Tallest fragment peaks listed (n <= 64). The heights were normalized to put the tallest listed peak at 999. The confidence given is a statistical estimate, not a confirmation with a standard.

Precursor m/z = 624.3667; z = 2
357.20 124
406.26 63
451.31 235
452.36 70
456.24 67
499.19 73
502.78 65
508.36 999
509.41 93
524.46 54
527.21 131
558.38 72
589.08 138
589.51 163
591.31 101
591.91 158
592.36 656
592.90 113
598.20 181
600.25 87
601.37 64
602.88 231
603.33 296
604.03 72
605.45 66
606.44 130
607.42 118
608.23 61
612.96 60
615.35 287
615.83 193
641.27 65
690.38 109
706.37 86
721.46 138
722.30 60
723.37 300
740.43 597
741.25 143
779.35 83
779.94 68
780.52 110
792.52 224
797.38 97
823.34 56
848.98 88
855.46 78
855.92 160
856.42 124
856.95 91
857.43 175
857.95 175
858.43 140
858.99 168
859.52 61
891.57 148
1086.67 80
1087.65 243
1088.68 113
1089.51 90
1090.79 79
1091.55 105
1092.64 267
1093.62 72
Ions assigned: 451.31 is y1, 508.36 is y2, 607.42 is y3, 721.46 is y4, 792.52 is y5, 891.57 is y6, 502.78 is y7++, 357.20 is b3, 456.24 is b4, 527.21 is b5, 641.27 is b6, 740.43 is b7, 797.38 is b8, 558.38 is y8-H2O++, 723.37 is b7-NH3, 779.35 is b8-H2O, 615.35 is precursor-H2O++, 452.36 is y1 isotope, 509.41 is y2 isotope, 608.23 is y3 isotope, 741.25 is b7 isotope
Peptide: NEIVANVGK(tmtpro)
Reliability: secure, 99%
Formula: C48[13C]7H95N13[15N]2O17
Calculated monoisotopic mass: 1246.7206 Da
Explained intensity: 42%
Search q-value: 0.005
Taxon: Homo sapiens
Residues the ladder does not order: N1-E2

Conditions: Organism of origin: Homo sapiens. Digested with trypsin. Instrument used: Orbitrap Fusion Lumos. Fragmentation used: CID. Fragment masses are of low resolution, good to about 0.5 m/z.